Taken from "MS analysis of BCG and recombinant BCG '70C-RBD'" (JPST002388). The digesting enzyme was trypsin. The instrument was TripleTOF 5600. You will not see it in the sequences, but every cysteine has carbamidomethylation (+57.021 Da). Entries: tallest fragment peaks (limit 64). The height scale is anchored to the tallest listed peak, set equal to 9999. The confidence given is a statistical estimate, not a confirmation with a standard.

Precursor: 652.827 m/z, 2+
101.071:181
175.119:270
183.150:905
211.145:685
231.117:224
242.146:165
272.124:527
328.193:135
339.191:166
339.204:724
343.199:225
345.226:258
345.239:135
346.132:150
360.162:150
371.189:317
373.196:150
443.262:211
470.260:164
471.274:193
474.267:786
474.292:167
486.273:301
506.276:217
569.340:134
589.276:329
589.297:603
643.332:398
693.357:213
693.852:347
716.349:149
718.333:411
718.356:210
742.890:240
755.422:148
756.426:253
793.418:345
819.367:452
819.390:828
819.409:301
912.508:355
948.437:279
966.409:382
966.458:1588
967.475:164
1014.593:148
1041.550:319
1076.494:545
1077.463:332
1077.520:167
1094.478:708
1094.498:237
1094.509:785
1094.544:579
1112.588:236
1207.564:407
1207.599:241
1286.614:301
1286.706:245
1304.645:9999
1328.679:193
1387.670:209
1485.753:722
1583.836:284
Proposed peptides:
* PLQFTEDEGIR [0.99]
Calculated monoisotopic mass: 1303.6408 Da
Share of listed intensity explained: 62%
Bonds covered: 9 of 10
Precursor neutral mass: 1303.639 Da
Termini: one end was not made by the enzyme
Residues the ladder does not order: G9-I10
Peak assignments:
parent: 1304.645
y8: 966.458
a2: 183.150
y7: 819.390
y4: 474.267
y9: 1094.509
b3: 339.204
b2: 211.145
y5: 589.297
y9-H2O: 1076.494
y6: 718.333
b4: 486.273
y8-H2O: 948.437
y1: 175.119
y3: 345.226
y10: 1207.599
immonium Q: 101.071
y8 13C: 967.475
int TED: 346.132
y3-NH3: 328.193